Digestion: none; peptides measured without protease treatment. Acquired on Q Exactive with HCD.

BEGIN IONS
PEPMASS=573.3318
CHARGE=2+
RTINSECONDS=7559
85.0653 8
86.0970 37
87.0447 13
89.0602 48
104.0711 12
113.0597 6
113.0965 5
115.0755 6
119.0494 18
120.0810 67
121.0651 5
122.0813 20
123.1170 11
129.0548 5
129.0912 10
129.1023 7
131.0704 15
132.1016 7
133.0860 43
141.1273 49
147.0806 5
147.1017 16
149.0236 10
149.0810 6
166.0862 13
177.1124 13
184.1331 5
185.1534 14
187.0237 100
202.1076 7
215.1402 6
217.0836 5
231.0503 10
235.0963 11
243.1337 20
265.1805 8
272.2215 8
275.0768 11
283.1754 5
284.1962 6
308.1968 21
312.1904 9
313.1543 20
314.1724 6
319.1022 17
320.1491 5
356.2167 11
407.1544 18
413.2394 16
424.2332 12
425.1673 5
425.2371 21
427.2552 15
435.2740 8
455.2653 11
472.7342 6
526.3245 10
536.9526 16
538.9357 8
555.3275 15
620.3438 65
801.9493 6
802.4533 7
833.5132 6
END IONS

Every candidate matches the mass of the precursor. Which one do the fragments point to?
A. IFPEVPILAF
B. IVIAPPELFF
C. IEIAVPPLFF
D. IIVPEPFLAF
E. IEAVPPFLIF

IEIAVPPLFF, choice C. For the b and y ions, the match counts are 1 for A, 3 for B, 8 for C, 1 for D and 4 for E.

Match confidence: 99%
Peak annotations:
ion	m/z
immonium L/I	86.0970
immonium F	120.0810
y1	166.0862
a2	215.1402
b2	243.1337
int IAV	284.1962
int PPL	308.1968
y2	313.1543
int EIA	314.1724
b3	356.2167
int EIAV	413.2394
b4	427.2552
int PPLF	455.2653
b5	526.3245
y5	620.3438
b8	833.5132